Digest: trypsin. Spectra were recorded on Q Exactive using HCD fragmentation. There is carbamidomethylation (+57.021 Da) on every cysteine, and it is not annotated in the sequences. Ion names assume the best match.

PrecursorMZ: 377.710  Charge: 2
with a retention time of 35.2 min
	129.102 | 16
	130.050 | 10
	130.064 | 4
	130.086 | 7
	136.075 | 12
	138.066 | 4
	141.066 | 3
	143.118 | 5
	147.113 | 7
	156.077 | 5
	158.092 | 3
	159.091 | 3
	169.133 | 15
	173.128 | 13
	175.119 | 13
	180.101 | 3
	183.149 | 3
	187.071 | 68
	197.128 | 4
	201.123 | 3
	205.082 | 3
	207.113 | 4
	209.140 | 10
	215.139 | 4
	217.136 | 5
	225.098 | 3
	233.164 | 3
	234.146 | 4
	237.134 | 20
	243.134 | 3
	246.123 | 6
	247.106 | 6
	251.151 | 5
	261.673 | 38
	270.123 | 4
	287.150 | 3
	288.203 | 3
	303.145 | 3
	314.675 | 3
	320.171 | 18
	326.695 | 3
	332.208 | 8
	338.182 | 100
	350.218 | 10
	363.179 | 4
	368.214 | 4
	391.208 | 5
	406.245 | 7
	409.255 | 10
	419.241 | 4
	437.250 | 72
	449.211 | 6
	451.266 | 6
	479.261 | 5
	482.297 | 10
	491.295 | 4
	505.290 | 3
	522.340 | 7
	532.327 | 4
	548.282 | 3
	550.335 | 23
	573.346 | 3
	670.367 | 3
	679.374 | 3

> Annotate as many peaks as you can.
205.082 (y2 +EG); 201.123 (b2 +SL); 338.182 (b3 +H); 437.250 (b4 +V); 550.335 (b5 +L); 679.374 (b6 +E); 187.071 (y2-H2O); 320.171 (b3-H2O); 419.241 (b4-H2O); 532.327 (b5-H2O); 173.128 (a2); 409.255 (a4); 522.340 (a5); 209.140 (int. HV-CO); 215.139 (int. LE-CO); 237.134 (int. HV); 243.134 (int. LE); 251.151 (int. LH); 350.218 (int. LHV); 479.261 (int. HVLE)

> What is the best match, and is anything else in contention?
1. SLHVLEG, probability 90%

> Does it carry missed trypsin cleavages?
Zero missed sites.

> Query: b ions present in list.
b2, b3, b4, b5 and b6.

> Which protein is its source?
Gamma-crystallin A (CRYGA, P11844), residues 123 to 129 (shared; other genes: 1).